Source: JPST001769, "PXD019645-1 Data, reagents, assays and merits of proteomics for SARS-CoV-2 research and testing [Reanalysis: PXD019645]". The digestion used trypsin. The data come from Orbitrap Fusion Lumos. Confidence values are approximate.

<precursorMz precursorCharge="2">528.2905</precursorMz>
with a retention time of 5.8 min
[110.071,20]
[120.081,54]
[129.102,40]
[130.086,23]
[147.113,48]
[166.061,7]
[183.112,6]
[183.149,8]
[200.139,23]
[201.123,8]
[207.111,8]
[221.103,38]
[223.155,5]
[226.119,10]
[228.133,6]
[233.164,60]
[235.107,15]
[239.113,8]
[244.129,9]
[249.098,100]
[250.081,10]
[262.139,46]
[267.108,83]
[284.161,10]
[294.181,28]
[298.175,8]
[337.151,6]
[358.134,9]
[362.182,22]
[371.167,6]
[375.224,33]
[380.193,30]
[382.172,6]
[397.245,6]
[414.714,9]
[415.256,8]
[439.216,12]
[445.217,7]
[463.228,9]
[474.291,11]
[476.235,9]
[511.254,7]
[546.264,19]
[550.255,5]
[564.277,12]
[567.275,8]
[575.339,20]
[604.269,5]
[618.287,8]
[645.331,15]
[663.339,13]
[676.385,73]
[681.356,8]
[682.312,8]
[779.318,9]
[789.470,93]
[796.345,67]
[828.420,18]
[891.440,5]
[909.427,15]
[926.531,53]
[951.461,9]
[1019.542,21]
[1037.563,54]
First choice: EHLTTVLDK - firm
Mods: none
Formula: C46H78N12O16
Mass error: +0.5 ppm
Explained intensity: 55%
Cleavages seen: 8 of 8
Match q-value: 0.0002
Annotated peaks:
* 110.071 = imm. H
* 129.102 = y1-H2O
* 130.086 = y1-NH3
* 147.113 = y1
* 183.112 = int TV-H2O
* 201.123 = int TV
* 239.113 = a2
* 244.129 = y2-H2O
* 249.098 = b2-H2O
* 262.139 = y2
* 267.108 = b2
* 362.182 = b3-H2O
* 375.224 = y3
* 380.193 = b3
* 415.256 = int LTTV
* 463.228 = b4-H2O
* 474.291 = y4
* 564.277 = b5-H2O
* 575.339 = y5
* 663.339 = b6-H2O
* 676.385 = y6
* 681.356 = b6
* 789.470 = y7
* 926.531 = y8